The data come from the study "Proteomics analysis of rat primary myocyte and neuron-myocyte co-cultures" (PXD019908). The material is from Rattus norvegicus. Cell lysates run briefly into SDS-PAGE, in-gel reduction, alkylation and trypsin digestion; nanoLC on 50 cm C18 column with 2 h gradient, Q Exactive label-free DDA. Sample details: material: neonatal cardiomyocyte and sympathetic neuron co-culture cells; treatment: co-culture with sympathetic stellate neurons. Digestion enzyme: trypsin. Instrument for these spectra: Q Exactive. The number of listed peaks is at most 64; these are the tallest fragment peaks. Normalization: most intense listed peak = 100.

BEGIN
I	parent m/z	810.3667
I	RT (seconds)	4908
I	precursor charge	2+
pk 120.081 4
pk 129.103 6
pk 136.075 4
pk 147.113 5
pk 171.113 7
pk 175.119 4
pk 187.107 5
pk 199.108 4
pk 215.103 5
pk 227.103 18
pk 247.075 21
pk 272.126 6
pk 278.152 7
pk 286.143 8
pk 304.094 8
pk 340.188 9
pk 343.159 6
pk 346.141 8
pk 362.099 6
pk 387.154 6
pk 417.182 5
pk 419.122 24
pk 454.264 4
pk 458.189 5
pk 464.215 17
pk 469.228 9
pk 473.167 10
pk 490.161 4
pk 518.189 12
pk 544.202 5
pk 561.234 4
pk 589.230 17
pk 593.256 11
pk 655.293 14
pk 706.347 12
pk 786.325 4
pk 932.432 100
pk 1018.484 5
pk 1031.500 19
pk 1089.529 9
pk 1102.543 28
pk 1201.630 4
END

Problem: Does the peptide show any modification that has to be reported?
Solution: No, there is none to report.

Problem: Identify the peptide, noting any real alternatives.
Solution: GDMDVAVPEIEGEMK, 99%

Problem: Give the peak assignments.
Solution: 129.103 y1-H2O, 147.113 y1, 171.113 int(VA), 187.107 int(DV-CO), 199.108 int(PE-CO), 215.103 int(DV), 227.103 int(PE), 247.075 int(DM), 278.152 y2, 304.094 b3, 340.188 int(PEI), 346.141 int(MDV), 362.099 int(DMD), 419.122 b4, 464.215 y4, 469.228 int(PEIE), 518.189 b5, 561.234 a6, 589.230 b6, 593.256 y5, 655.293 int(PEIEGE), 706.347 y6, 932.432 y8, 1031.500 y9, 1102.543 y10, 1201.630 y11

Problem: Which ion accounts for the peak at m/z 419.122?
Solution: The signal at m/z 419.122 is annotated b4: the first 4 residues (GDMD), charge 1+.

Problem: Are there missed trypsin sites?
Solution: No missed sites.

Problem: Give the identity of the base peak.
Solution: m/z 932.432: y8, the last 8 residues (PEIEGEMK), charge 1+.